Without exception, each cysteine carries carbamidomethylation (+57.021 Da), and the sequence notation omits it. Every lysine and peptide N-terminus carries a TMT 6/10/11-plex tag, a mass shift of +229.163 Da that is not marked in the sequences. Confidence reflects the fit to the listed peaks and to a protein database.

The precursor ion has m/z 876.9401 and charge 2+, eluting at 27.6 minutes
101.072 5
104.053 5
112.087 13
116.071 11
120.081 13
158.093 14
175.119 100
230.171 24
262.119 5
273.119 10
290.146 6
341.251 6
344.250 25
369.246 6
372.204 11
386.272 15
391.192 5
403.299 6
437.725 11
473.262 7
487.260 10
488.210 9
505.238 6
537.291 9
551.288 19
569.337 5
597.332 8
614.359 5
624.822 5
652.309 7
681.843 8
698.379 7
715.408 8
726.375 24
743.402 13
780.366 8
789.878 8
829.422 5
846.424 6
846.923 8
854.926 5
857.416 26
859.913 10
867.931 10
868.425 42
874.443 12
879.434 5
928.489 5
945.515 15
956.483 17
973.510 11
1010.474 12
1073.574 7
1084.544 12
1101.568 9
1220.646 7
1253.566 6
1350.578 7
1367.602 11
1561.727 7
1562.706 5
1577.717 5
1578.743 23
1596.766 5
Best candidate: RNNEMVQFNTDR
Probability correct: 0.99
Modified residues: only the fixed ones; Precursor mass error: +4.6 ppm; Explained intensity: 78%; Bond coverage: 11 of 11; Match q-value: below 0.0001; From protein: Myotilin (Myot, Q9JIF9); Precursor neutral mass: 1751.866 Da
Peak identities: imm Q 101.072, imm M 104.053, imm R-NH3 112.087, imm F 120.081, y1-NH3 158.093, y1 175.119, cleaved tag 230.171, int FN 262.119, y2-NH3 273.119, y2 290.146, b1 386.272, y3 391.192, b6²⁺ 487.260, y4-NH3 488.210, y4 505.238, b7²⁺ 551.288, b3-NH3 597.332, b3 614.359, b8²⁺ 624.822, y5 652.309, b9²⁺ 681.843, a4 715.408, b4-NH3 726.375, b4 743.402, y6 780.366, b11²⁺ 789.878, b5-NH3 857.416, precursor-H2O²⁺ 867.931, precursor-NH3²⁺ 868.425, b5 874.443, y7 879.434, a6 945.515, b6-NH3 956.483, b6 973.510, y8 1010.474, a7 1073.574, b7-NH3 1084.544, b7 1101.568, y10 1253.566, y11-NH3 1350.578, y11 1367.602, b11-NH3 1561.727, b11 1578.743

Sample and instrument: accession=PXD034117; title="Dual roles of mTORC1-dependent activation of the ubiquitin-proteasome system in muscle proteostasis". This sample is of Mus musculus origin. Sample conditions: material: skeletal muscle. Proteolysis: trypsin. The peptides were measured on Q Exactive HF.